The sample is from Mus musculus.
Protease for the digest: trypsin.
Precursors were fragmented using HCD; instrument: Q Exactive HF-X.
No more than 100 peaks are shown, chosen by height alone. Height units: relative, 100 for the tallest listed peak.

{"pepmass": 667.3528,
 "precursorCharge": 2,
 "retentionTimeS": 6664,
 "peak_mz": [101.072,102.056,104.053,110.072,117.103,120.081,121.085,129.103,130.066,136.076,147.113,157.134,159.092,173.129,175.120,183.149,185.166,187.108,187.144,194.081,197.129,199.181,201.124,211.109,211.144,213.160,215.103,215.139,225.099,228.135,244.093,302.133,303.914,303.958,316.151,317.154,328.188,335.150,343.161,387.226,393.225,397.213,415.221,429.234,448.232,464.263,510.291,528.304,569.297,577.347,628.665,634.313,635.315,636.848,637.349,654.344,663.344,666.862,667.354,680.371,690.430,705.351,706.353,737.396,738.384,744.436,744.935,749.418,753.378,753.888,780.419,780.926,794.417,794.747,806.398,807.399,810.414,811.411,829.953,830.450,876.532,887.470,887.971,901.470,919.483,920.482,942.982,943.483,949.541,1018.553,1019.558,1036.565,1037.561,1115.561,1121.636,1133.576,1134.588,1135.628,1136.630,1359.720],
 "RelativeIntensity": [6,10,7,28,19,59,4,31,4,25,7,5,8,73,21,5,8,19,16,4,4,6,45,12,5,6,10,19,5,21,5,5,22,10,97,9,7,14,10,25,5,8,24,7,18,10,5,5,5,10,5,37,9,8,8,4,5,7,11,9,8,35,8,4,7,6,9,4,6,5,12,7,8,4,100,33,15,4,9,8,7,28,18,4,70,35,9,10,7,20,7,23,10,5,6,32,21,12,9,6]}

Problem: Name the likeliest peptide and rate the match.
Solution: SLDVLTAWLC[Carbamidomethyl]R
Confidence: 99%

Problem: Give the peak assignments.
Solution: 159.09 = immonium W | 173.13 = a2 | 175.12 = y1 | 185.17 = int(VL-CO) | 187.11 = int(DV-CO) | 187.14 = int(LT-CO) | 197.13 = int(LT-H2O) | 201.12 = b2 | 213.16 = int(VL) | 215.10 = int(DV) | 215.14 = int(LT) | 316.15 = b3 | 317.15 = b3 isotope | 328.19 = int(LDV) | 335.15 = y2 | 387.23 = a4 | 397.21 = b4-H2O | 415.22 = b4 | 429.23 = int(DVLT) | 448.23 = y3 | 510.29 = b5-H2O | 528.30 = b5 | 634.31 = y4 | 635.32 = y4 isotope | 667.35 = parent++ | 705.35 = y5 | 706.35 = y5 isotope | 806.40 = y6 | 807.40 = y6 isotope | 901.47 = y7-H2O | 919.48 = y7 | 920.48 = y7 isotope | 1018.55 = y8 | 1019.56 = y8 isotope | 1115.56 = y9-H2O | 1133.58 = y9 | 1134.59 = y9 isotope
Probably mixed in: VQDVSLSHVC[Carbamidomethyl]SVLLAFAR/3 at m/z 667.69, with 228.14 = b2 | 343.16 = b3 | 393.23 = y3 | 464.26 = y4 | 577.35 = y5 | 690.43 = y6 | 876.53 = y8 | 1036.57 = y9 | 1135.63 = y10 | 1359.72 = y12